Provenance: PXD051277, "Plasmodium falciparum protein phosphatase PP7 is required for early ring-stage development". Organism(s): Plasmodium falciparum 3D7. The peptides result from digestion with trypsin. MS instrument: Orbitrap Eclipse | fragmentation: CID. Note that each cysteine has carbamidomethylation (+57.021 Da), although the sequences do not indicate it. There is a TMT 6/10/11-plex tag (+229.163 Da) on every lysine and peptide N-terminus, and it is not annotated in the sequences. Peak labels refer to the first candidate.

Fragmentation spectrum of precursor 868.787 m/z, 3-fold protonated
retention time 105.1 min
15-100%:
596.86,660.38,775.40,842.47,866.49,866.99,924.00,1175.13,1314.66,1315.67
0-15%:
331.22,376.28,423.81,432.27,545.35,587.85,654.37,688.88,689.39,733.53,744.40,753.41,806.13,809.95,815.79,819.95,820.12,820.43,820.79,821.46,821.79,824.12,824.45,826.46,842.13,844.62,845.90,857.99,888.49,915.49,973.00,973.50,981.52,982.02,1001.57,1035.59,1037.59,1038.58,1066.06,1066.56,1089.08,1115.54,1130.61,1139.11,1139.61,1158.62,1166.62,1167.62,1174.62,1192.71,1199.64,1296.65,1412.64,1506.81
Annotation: 331.22 b(1), 376.28 y(1), 423.81 y(3)++, 432.27 b(2), 545.35 b(3), 587.85 y(6)-H2O++, 596.86 y(6)++, 654.37 y(7)++, 660.38 b(4), 688.88 y(8)-H3PO4++, 689.39 y(8)-H3PO4++ isotope, 733.53 y(2), 753.41 y(9)-H3PO4++, 775.40 b(5), 809.95 y(10)-H3PO4++, 866.49 y(11)-H3PO4++, 866.99 y(11)-H3PO4++ isotope, 888.49 b(6), 915.49 y(11)++, 924.00 y(12)-H3PO4++, 973.00 y(12)++, 973.50 y(12)++ isotope, 981.52 y(13)-H3PO4++, 982.02 y(13)-H3PO4++ isotope, 1001.57 b(7), 1066.06 b(15)-H3PO4++, 1130.61 b(8), 1192.71 y(6), 1199.64 b(9)-H3PO4, 1314.66 b(10)-H3PO4, 1315.67 b(10)-H3PO4 isotope, 1412.64 b(10)
Assignment: TTLDDIIES[+79.9663]DGCEIKK (confidence 0.99)
Modifications: phosphorylation on S9 | Monoisotopic mass: 2603.3374 Da | Matched intensity: 70% | Organism: Plasmodium falciparum | Precursor neutral mass: 2603.339 Da | Residues the ladder does not order: G11-E13